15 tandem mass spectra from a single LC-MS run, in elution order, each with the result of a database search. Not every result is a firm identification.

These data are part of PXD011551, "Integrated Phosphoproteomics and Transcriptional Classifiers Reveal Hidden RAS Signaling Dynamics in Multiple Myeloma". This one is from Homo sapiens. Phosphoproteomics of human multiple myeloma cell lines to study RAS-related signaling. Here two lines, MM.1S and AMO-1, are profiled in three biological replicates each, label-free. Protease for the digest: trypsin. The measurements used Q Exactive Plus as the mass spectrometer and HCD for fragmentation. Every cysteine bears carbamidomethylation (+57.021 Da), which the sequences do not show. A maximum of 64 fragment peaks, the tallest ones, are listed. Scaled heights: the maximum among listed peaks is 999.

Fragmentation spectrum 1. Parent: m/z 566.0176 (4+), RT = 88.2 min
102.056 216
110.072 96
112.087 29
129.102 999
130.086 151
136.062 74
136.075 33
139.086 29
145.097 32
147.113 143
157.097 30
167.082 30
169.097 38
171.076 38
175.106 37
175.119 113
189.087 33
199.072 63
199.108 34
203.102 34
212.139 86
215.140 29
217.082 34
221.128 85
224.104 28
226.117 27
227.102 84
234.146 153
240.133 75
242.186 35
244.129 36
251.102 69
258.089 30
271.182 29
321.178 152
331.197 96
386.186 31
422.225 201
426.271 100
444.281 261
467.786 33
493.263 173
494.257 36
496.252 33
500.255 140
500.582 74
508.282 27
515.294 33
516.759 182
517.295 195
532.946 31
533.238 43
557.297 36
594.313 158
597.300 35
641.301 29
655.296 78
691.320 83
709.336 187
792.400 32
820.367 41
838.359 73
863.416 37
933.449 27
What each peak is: imm E at 102.056 | y1-H2O at 129.102 | y1-NH3 at 130.086 | y1 at 147.113 | b3-H2O++ at 157.097 | a2 at 175.106 | b2 at 203.102 | y2 at 234.146 | y3 at 321.178 | b3 at 331.197 | internal-PCK at 386.186 | y4 at 422.225 | b4-H2O at 426.271 | b4 at 444.281 | y5 at 493.263 | b9-H2O++ at 533.238 | y6 at 594.313 | b11++ at 655.296 | y7-H2O at 691.320 | y7 at 709.336 | y8-H2O at 820.367 | y9-H2O at 933.449
Putative IDs:
#1 TTKIPCKSS(ph)PELEDTATSSK isolated at M+1: 80%
#2 TTKIPCKS(ph)SPELEDTATSSK isolated at M+1: 20%
Same sequence; the site is what is uncertain.

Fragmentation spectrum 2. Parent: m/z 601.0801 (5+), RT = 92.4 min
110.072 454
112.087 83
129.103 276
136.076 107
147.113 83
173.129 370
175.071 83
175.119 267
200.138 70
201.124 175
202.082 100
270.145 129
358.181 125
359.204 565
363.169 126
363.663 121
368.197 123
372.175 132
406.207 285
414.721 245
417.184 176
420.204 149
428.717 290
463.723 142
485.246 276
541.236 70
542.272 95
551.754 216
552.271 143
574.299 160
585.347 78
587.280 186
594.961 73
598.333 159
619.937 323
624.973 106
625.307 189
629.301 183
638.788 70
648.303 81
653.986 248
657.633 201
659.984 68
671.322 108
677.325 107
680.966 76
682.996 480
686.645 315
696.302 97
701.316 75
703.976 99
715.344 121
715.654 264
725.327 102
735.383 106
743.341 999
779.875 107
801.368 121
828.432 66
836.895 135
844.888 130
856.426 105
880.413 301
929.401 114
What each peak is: imm H at 110.072 | imm R-NH3 at 112.087 | internal-LS-CO at 173.129 | internal-SS at 175.071 | y1 at 175.119 | internal-LS at 201.124 | b3 at 202.082 | b4 at 358.181 | y3 at 359.204 | b8-H2O++ at 363.169 | b8-NH3++ at 363.663 | y7-H3PO4++ at 368.197 | b8++ at 372.175 | y7++ at 417.184 | b9-NH3++ at 420.204 | b9++ at 428.717 | b10-NH3++ at 463.723 | y5-H3PO4 at 485.246 | y9-NH3++ at 541.236 | b6 at 542.272 | y6-H3PO4 at 598.333 | y16+++ at 619.937 | b7 at 629.301 | y17+++ at 657.633 | y18+++ at 686.645 | y6 at 696.302 | a8 at 715.344 | y19+++ at 715.654 | b8-H2O at 725.327 | y7-H3PO4 at 735.383 | b8 at 743.341 | y14-H3PO4++ at 779.875 | a9 at 828.432 | y15-H3PO4++ at 836.895 | b9 at 856.426 | y16-H3PO4++ at 880.413 | y16++ at 929.401
Putative IDs:
#1 GGSRPSSNLSSLSNASERDQHHLGS(ph)PSR isolated at M+1: 98%

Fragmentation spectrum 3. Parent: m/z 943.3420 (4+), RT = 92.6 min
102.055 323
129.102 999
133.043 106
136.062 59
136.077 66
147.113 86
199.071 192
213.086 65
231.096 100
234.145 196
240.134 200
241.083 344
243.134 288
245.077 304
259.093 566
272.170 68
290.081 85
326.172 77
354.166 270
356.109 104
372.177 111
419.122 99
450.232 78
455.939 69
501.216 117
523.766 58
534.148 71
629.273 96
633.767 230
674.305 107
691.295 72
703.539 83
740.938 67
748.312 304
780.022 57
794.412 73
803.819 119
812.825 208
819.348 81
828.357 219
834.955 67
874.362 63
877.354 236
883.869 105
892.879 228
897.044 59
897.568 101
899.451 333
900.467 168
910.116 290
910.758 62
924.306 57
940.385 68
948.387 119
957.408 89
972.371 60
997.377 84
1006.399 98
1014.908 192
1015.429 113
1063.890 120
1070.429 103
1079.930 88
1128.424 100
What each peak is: a1 at 102.055 | imm C(cam) at 133.043 | a2 at 231.096 | y2 at 234.145 | b2-H2O at 241.083 | internal-EL at 243.134 | internal-ED at 245.077 | b2 at 259.093 | internal-CE at 290.081 | b3-H2O at 354.166 | b3 at 372.177 | internal-CEE at 419.122 | y8++ at 450.232 | b4 at 501.216 | internal-DCEE at 534.148 | b5 at 629.273 | y11++ at 633.767 | y6 at 674.305 | y12++ at 691.295 | y13++ at 748.312 | y14-H2O++ at 803.819 | y14++ at 812.825 | y15-H3PO4++ at 828.357 | y15++ at 877.354 | y16-H3PO4++ at 892.879 | y8 at 899.451 | y17-H3PO4++ at 957.408 | y17-H2O++ at 997.377 | y17++ at 1006.399 | y18-H3PO4++ at 1014.908 | y18++ at 1063.890 | y19++ at 1128.424
Putative IDs:
#1 EELEQQT(ph)DGDCEEDEEEENDGET(ph)PKSSHEKS isolated at M+1: 98%

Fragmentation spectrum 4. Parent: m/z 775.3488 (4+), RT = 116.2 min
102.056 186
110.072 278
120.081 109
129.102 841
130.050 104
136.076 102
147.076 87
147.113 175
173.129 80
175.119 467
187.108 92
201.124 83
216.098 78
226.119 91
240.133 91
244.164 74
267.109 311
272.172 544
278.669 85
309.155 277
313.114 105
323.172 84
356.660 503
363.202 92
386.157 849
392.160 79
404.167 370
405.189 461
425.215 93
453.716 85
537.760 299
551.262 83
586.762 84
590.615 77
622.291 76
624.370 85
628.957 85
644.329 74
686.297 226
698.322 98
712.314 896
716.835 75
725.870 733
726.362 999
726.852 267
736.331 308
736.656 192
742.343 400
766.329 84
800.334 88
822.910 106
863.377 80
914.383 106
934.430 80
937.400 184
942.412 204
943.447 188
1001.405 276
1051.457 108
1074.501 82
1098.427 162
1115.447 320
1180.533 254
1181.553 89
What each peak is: imm E at 102.056 | imm H at 110.072 | imm Y at 136.076 | internal-TV-CO at 173.129 | y1 at 175.119 | internal-TV at 201.124 | b2 at 267.109 | internal-PPN at 309.155 | b6++ at 356.660 | b3-H2O at 386.157 | y6-NH3++ at 392.160 | b3 at 404.167 | b7++ at 405.189 | y3 at 425.215 | b8++ at 453.716 | b10-H3PO4++ at 537.760 | y5-CH4SO at 622.291 | y5 at 686.297 | b6 at 712.314 | y6 at 800.334 | y7 at 914.383 | b17++ at 942.412 | y8 at 1001.405 | y9-CH4SO at 1051.457 | b10-H3PO4 at 1074.501 | y9-NH3 at 1098.427 | y9 at 1115.447
Putative IDs:
#1 HEHPPNPPVS(ph)PGKTVNDVNSNNNM(ox)SYR isolated at M+1: 95%

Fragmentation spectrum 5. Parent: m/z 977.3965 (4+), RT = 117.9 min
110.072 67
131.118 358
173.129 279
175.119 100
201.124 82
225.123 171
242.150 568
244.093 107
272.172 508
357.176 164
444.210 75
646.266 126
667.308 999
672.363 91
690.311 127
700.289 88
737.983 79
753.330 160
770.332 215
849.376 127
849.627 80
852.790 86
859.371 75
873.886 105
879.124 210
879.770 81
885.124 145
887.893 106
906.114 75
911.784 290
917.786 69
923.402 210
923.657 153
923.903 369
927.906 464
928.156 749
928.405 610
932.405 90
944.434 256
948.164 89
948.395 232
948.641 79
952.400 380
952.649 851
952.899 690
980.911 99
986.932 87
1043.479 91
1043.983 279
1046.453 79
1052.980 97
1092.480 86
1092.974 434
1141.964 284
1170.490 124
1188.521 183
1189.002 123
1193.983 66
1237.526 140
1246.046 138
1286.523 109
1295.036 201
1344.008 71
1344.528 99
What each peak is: imm H at 110.072 | a2 at 173.129 | y1 at 175.119 | b2 at 201.124 | internal-DGA at 244.093 | internal-LDGA at 357.176 | b5 at 444.210 | y12++ at 667.308 | y7 at 690.311 | y14++ at 753.330 | y16++ at 859.371 | y17++ at 887.893 | y18++ at 923.402 | y18++ isotope at 923.903 | p-H3PO4++++ at 952.649 | p-H3PO4++++ isotope at 952.899 | y19++ at 980.911
Putative IDs:
#1 SLDGAEFS(ph)RPAS(ph)VSEN(deam)HDAGPDGDKRDEDGESGGQR isolated at M+1: 25%
#2 SLDGAEFS(ph)RPAS(ph)VSENHDAGPDGDKRDEDGESGGQR isolated at M+2: 25%
#3 SLDGAEFS(ph)RPASVS(ph)ENHDAGPDGDKRDEDGESGGQR isolated at M+2: 20%
#4 SLDGAEFSRPAS(ph)VS(ph)ENHDAGPDGDKRDEDGESGGQR isolated at M+2: 15%

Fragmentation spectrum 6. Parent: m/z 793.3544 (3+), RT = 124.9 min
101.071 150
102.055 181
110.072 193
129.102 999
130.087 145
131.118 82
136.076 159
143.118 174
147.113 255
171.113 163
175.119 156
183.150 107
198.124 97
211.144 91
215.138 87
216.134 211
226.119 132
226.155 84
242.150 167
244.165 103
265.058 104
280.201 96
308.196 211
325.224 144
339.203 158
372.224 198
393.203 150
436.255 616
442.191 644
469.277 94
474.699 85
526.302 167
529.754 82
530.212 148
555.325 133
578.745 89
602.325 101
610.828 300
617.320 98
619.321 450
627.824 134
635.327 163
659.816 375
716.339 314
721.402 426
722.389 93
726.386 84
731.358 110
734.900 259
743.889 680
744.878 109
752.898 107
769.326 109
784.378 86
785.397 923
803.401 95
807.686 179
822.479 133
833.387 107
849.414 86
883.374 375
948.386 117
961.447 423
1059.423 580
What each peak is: imm Q at 101.071 | imm E at 102.055 | imm H at 110.072 | y1 at 175.119 | b2 at 242.150 | internal-PPL at 308.196 | internal-PLQ at 339.203 | y7-H3PO4++ at 393.203 | internal-QPPL at 436.255 | y7++ at 442.191 | b9-H3PO4++ at 529.754 | b8++ at 530.212 | y5-CH4SO at 555.325 | b9++ at 578.745 | y11-H3PO4++ at 610.828 | b5-H2O at 617.320 | y5 at 619.321 | b5 at 635.327 | y11++ at 659.816 | y7-H3PO4 at 785.397 | b7-H3PO4 at 833.387 | y7 at 883.374 | b8-H3PO4 at 961.447 | b8 at 1059.423
Putative IDs:
#1 LQQQHS(ph)EQPPLQPS(ph)PVM(ox)TR isolated at M+1: 90%

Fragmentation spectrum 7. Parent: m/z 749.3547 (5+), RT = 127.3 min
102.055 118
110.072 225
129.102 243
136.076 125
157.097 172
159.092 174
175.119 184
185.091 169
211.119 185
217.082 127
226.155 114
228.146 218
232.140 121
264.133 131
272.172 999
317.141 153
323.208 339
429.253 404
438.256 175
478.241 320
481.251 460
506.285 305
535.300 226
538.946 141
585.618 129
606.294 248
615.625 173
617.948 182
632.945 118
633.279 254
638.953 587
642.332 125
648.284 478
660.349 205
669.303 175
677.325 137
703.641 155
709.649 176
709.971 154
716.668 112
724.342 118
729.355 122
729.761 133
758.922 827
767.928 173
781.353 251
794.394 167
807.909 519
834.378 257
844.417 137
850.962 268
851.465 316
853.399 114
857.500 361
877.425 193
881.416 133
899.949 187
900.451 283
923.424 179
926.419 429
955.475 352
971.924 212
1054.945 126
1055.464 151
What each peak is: imm H at 110.072 | internal-PS-CO at 157.097 | imm W at 159.092 | y1 at 175.119 | internal-PS at 185.091 | b2-NH3 at 211.119 | internal-PK at 226.155 | b2 at 228.146 | y2 at 272.172 | y5++ at 317.141 | internal-PPK at 323.208 | y8-H3PO4++ at 429.253 | y8++ at 478.241 | b5-H3PO4 at 481.251 | y5-H3PO4 at 535.300 | y15+++ at 538.946 | y5 at 633.279 | b17+++ at 648.284 | b19+++ at 709.649 | p-H3PO4^5 at 729.355 | y15-H3PO4++ at 758.922 | b15-H3PO4++ at 794.394 | y15++ at 807.909 | b15-H2O++ at 834.378 | y17-H3PO4++ at 850.962 | y17-H3PO4++ isotope at 851.465 | y8-H3PO4 at 857.500 | y17++ at 899.949 | y17++ isotope at 900.451 | y8 at 955.475 | b17++ at 971.924
Putative IDs:
#1 ARPSS(ph)PSTSWHRPASPCPSPGPGHTLPPKPPS(ph)PR isolated at M+2: 60%
#2 ARPS(ph)SPSTSWHRPASPCPSPGPGHTLPPKPPS(ph)PR isolated at M+2: 20%
#3 another sequence or form: 20%
Same sequence; the site is what is uncertain.

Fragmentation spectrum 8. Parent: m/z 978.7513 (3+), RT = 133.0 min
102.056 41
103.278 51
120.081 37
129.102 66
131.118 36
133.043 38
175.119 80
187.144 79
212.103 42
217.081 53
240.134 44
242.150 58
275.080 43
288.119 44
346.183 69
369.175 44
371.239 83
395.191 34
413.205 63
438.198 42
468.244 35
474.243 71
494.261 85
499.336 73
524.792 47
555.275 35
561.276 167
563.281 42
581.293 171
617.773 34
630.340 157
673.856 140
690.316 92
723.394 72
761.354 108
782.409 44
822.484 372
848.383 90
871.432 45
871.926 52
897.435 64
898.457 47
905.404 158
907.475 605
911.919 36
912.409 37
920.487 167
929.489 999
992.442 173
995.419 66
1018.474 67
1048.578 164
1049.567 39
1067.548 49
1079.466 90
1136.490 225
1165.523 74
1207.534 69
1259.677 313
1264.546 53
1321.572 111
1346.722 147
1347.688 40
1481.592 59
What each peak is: imm E at 102.056 | imm C(cam) at 133.043 | y1 at 175.119 | b2 at 242.150 | internal-CGG at 275.080 | internal-SEA at 288.119 | y4 at 346.183 | y6 at 474.243 | y7 at 561.276 | b11-H2O++ at 617.773 | y8 at 690.316 | y9 at 761.354 | b7-H3PO4 at 782.409 | y10 at 848.383 | b8-H3PO4 at 897.435 | y11 at 905.404 | y12 at 992.442 | b8 at 995.419 | b10-H3PO4 at 1067.548 | y13 at 1079.466 | y14 at 1136.490 | b10 at 1165.523 | y15 at 1207.534 | y16 at 1264.546 | y17 at 1321.572 | y18 at 1481.592
Putative IDs:
#1 LQDS(ph)RSLDGLSEACGGAGSSGSAESGAGGGR isolated at M+1: 50%
#2 LQDSRS(ph)LDGLSEACGGAGSSGSAESGAGGGR isolated at M+1: 45%
Same sequence; the site is what is uncertain.

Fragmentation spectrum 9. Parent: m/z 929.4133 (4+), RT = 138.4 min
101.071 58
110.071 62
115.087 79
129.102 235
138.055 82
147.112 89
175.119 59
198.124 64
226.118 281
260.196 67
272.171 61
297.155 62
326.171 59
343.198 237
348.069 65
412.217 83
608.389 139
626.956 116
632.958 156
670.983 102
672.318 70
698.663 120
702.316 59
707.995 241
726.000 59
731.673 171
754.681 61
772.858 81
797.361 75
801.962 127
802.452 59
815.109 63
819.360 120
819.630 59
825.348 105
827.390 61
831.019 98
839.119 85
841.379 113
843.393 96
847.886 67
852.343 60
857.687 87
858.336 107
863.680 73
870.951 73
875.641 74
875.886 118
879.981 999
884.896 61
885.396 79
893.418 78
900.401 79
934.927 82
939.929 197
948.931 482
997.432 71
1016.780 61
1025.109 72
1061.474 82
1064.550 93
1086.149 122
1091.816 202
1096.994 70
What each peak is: imm Q at 101.071 | imm H at 110.071 | internal-GPA at 226.118 | internal-PQA at 297.155 | y3-NH3 at 326.171 | y3 at 343.198 | y4-H3PO4 at 412.217 | b6 at 608.389 | b18+++ at 632.958 | b20+++ at 707.995 | b21+++ at 731.673 | b15++ at 772.858 | b16++ at 841.379 | y15-NH3++ at 852.343 | b17-H2O++ at 875.886 | b17++ at 884.896 | b17++ isotope at 885.396 | b18-H2O++ at 939.929 | b18++ at 948.931 | b28+++ at 997.432 | b20++ at 1061.474 | b10 at 1064.550 | b21++ at 1096.994
Putative IDs:
#1 RLLGPAPEDDGGHNDHSQPQASQDQDSHTLS(ph)PQV isolated at M+1: 65%
#2 RLLGPAPEDDGGHNDHSQPQASQDQDS(ph)HTLSPQV isolated at M+1: 10%
#3 RLLGPAPEDDGGHNDHSQPQAS(ph)QDQDSHTLSPQV isolated at M+1: 10%
#4 another sequence or form: 15%
Same sequence; the site is what is uncertain.

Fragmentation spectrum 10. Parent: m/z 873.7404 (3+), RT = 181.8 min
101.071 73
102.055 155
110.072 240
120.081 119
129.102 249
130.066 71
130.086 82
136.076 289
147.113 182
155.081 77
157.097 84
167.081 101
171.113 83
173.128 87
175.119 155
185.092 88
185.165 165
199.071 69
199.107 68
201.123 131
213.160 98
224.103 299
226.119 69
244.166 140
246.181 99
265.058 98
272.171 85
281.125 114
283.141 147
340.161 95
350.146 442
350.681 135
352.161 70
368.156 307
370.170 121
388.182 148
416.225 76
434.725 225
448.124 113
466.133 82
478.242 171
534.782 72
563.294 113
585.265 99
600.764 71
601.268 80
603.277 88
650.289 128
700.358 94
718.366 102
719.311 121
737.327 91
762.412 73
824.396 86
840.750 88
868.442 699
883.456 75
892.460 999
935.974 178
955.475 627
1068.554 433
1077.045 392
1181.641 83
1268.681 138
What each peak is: imm Q at 101.071 | imm H at 110.072 | imm F at 120.081 | imm Y at 136.076 | internal-PG at 155.081 | internal-SP-CO at 157.097 | b2-H3PO4 at 167.081 | internal-PT-CO at 171.113 | internal-SI-CO at 173.128 | y1 at 175.119 | internal-SP at 185.092 | internal-PT at 199.107 | internal-SI at 201.123 | b3-H3PO4 at 224.103 | b2 at 265.058 | y2 at 272.171 | b4-H3PO4 at 281.125 | internal-PGQ at 283.141 | y6++ at 350.681 | b5-H3PO4 at 368.156 | internal-SPGQ at 370.170 | y4 at 416.225 | y8++ at 434.725 | b5-H2O at 448.124 | b5 at 466.133 | y9++ at 478.242 | y10++ at 534.782 | y5 at 563.294 | internal-PPTGYS at 603.277 | b8-H3PO4 at 650.289 | y6 at 700.358 | b9-H3PO4 at 737.327 | p-H3PO4+++ at 840.750 | y8 at 868.442 | y17-H2O++ at 883.456 | y17++ at 892.460 | y18++ at 935.974 | y9 at 955.475 | y10 at 1068.554 | y21++ at 1077.045 | y11 at 1181.641 | y12 at 1268.681
Putative IDs:
#1 S(ph)PGGSPGQSPPTGYSILSPAHFSGPR isolated at M+1: 90%
#2 SPGGS(ph)PGQSPPTGYSILSPAHFSGPR isolated at M+1: 10%
Same sequence; the site is what is uncertain.

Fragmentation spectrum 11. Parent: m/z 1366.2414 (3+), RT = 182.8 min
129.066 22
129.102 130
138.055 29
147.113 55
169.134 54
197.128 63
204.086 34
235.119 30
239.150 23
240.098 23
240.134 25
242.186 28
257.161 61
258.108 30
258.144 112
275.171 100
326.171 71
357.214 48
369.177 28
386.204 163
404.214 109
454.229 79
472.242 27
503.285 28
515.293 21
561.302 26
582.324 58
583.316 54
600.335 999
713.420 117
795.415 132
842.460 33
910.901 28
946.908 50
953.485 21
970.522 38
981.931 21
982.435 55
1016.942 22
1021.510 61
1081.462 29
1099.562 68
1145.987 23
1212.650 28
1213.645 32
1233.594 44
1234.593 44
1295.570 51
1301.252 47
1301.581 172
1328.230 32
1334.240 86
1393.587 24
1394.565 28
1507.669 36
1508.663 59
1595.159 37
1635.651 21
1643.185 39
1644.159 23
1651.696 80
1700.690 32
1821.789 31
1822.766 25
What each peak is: y1-H2O at 129.102 | y1 at 147.113 | internal-PV-CO at 169.134 | internal-PV at 197.128 | internal-PH at 235.119 | internal-EQ-H2O at 240.098 | b2 at 242.186 | y2-H2O at 257.161 | internal-EQ at 258.108 | y2-NH3 at 258.144 | y2 at 275.171 | internal-PVE at 326.171 | b3 at 357.214 | y3-H2O at 386.204 | y3 at 404.214 | internal-PVEQ at 454.229 | y4 at 503.285 | b5 at 561.302 | y5-H2O at 582.324 | y5-NH3 at 583.316 | y5 at 600.335 | y6 at 713.420 | b7 at 795.415 | y7 at 842.460 | y15-H2O++ at 910.901 | y8-NH3 at 953.485 | y8 at 970.522 | b9 at 1021.510 | y9 at 1099.562 | y10 at 1212.650 | y10 isotope at 1213.645 | b11 at 1233.594 | b11 isotope at 1234.593 | b13 at 1507.669 | b13 isotope at 1508.663 | y15-NH3 at 1821.789
Putative IDs:
#1 LKN(deam)GFPHPEPDCNPS(ph)EAASEESNS(ph)EIEQEIPVEQK: 90%

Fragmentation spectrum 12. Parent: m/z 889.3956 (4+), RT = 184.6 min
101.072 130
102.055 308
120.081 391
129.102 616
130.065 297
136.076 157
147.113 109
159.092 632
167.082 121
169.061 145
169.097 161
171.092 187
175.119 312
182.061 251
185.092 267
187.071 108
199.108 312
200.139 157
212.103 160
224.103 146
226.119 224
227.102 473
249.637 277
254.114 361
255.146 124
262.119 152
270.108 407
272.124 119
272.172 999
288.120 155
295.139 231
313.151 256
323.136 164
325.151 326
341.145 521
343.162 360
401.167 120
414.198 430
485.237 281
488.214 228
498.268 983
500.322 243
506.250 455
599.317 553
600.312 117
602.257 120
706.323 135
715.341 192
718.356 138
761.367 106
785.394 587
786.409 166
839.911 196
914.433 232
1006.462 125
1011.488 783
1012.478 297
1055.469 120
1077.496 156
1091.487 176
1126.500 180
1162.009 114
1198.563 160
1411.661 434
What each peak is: imm Q at 101.072 | a1 at 102.055 | imm F at 120.081 | imm W at 159.092 | internal-PS-H2O at 167.082 | b2-H2O at 169.061 | y1 at 175.119 | internal-PS at 185.092 | b2 at 187.071 | internal-TP at 199.108 | internal-PN at 212.103 | internal-QP at 226.119 | internal-EP at 227.102 | y4++ at 249.637 | internal-PSS-H2O at 254.114 | y2-NH3 at 255.146 | internal-FN at 262.119 | b3-H2O at 270.108 | internal-PSS at 272.124 | y2 at 272.172 | b3 at 288.120 | internal-QPS-H2O at 295.139 | internal-QPS at 313.151 | b4-H2O at 341.145 | internal-PSSE at 401.167 | b5-H2O at 488.214 | y4 at 498.268 | y8++ at 506.250 | y5 at 599.317 | b6-H2O at 602.257 | y12++ at 706.323 | b7-H2O at 715.341 | y6 at 785.394 | y7 at 914.433 | y8 at 1011.488 | y12 at 1411.661
Putative IDs:
#1 EGTAFNISSWDKN(deam)GS(ph)PNKQPSSEPEWTPEPR isolated at M+1: 70%
#2 EGTAFNISSWDKNGS(ph)PN(deam)KQPSSEPEWTPEPR isolated at M+1: 10%
#3 another sequence or form: 20%

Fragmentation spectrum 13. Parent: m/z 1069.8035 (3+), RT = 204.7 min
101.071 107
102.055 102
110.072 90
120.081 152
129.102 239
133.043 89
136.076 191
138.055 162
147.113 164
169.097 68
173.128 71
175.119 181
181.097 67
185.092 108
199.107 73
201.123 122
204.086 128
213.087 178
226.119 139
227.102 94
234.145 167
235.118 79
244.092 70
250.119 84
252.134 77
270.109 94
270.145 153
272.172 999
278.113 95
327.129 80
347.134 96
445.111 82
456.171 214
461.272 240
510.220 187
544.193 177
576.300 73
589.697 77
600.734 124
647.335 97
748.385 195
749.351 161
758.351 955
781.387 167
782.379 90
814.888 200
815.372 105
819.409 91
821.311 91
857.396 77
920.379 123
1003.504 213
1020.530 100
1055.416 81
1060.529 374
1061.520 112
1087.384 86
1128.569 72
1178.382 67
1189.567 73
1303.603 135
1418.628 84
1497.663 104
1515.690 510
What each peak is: imm E at 102.055 | y1-H2O at 129.102 | imm C(cam) at 133.043 | imm Y at 136.076 | y1 at 147.113 | internal-IS-CO at 173.128 | internal-PT-H2O at 181.097 | internal-PS at 185.092 | internal-PT at 199.107 | internal-IS at 201.123 | internal-PD at 213.087 | y2 at 234.145 | internal-GGE at 244.092 | a2 at 250.119 | internal-PDG at 270.109 | b2 at 278.113 | internal-PDGG at 327.129 | b3-H3PO4 at 347.134 | b3 at 445.111 | internal-PDGGE at 456.171 | y5 at 461.272 | y6 at 576.300 | y7 at 647.335 | y8 at 748.385 | y17-H2O++ at 749.351 | y17++ at 758.351 | y18++ at 814.888 | y9 at 819.409 | b7-H3PO4 at 821.311 | b8-H3PO4 at 920.379 | y11 at 1003.504 | y12 at 1060.529 | b9 at 1178.382 | y13 at 1189.567 | y15 at 1303.603 | y16 at 1418.628 | y17-H2O at 1497.663 | y17 at 1515.690
Putative IDs:
#1 NYS(ph)PTEM(ox)VCISSLLPDGGEGPSATAN(deam)GGLSK isolated at M+1: 90%

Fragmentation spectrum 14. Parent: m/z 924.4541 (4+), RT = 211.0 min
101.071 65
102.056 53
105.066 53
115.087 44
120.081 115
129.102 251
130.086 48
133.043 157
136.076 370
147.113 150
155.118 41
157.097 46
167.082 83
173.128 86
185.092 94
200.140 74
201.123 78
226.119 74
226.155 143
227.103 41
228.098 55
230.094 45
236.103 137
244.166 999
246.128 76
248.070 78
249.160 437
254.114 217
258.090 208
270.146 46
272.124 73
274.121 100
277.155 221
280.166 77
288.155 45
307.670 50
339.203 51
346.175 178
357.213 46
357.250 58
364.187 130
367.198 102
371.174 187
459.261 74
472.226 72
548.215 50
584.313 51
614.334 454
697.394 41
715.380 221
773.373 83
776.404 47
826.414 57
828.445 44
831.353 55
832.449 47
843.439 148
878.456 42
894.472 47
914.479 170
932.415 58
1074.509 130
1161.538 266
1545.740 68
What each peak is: imm Q at 101.071 | y1-H2O at 129.102 | y1-NH3 at 130.086 | imm C(cam) at 133.043 | imm Y at 136.076 | y1 at 147.113 | internal-PS-CO at 157.097 | internal-PS-H2O at 167.082 | internal-SI-CO at 173.128 | internal-PS at 185.092 | internal-SI at 201.123 | y2-H2O at 226.155 | internal-PC-CO at 230.094 | y2 at 244.166 | internal-LC-CO at 246.128 | internal-SC at 248.070 | a2 at 249.160 | internal-PSS-H2O at 254.114 | internal-PC at 258.090 | internal-SIS-H2O at 270.146 | internal-PSS at 272.124 | internal-LC at 274.121 | b2 at 277.155 | internal-SIS at 288.155 | y5++ at 307.670 | b3-H2O at 346.175 | y3 at 357.250 | b3 at 364.187 | internal-CLP at 371.174 | b4-H2O at 459.261 | y5 at 614.334 | y6 at 715.380 | y14++ at 773.373 | y7-NH3 at 826.414 | y7 at 843.439 | b8 at 878.456 | y8 at 914.479 | y9 at 1074.509 | y10 at 1161.538 | y14 at 1545.740
Putative IDs:
#1 LYSISSQVSS(ph)AVMKSLLCLPSSISCAQTPCIPK isolated at M+2: 30%
#2 LYSISSQVS(ph)SAVMKSLLCLPSSISCAQTPCIPK isolated at M+2: 30%
#3 LYSISSQVSSAVMKS(ph)LLCLPSSISCAQTPCIPK isolated at M+2: 20%
#4 LYSISS(ph)QVSSAVMKSLLCLPSSISCAQTPCIPK isolated at M+2: 5%
#5 another sequence or form: 15%
Same sequence; the site is what is uncertain.

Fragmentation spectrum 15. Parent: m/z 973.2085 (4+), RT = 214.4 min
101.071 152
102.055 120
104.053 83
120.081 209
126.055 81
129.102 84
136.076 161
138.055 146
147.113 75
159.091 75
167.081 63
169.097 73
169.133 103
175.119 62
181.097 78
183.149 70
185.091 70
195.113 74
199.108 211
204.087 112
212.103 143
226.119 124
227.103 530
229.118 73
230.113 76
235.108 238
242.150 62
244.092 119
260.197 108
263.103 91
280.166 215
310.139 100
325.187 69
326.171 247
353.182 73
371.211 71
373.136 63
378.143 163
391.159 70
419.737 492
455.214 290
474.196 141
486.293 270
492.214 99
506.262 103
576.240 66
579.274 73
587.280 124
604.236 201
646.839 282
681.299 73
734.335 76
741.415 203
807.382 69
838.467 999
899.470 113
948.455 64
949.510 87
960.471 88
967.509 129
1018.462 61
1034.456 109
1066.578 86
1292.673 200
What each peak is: imm Q at 101.071 | imm E at 102.055 | imm M at 104.053 | imm F at 120.081 | y1-H2O at 129.102 | y1 at 147.113 | imm W at 159.091 | internal-PS-H2O at 167.081 | internal-AP at 169.097 | internal-PS at 185.091 | internal-PP at 195.113 | internal-EP-CO at 199.108 | internal-QT-H2O at 212.103 | internal-EP at 227.103 | internal-EV at 229.118 | internal-QT at 230.113 | a2 at 235.108 | internal-LQ at 242.150 | internal-EN at 244.092 | y2 at 260.197 | b2 at 263.103 | internal-EPV at 326.171 | internal-PPSA at 353.182 | y7++ at 371.211 | internal-NEE at 373.136 | internal-PVT(ph) at 378.143 | b3 at 391.159 | y8++ at 419.737 | internal-EEPV at 455.214 | b4-H2O at 474.196 | y4 at 486.293 | b4 at 492.214 | internal-PPSAPE at 579.274 | b5-H2O at 587.280 | internal-PVT(ph)PE at 604.236 | y12++ at 646.839 | b6 at 734.335 | y7 at 741.415 | y8 at 838.467 | y17-H3PO4++ at 899.470 | y17++ at 948.455 | y9 at 967.509 | b8 at 1034.456 | y10 at 1066.578 | y12 at 1292.673
Putative IDs:
#1 DFQTLENWMLQTLNEEPVT(ph)PEPEVEPPSAPELK isolated at M+2: 85%
#2 another sequence or form: 15%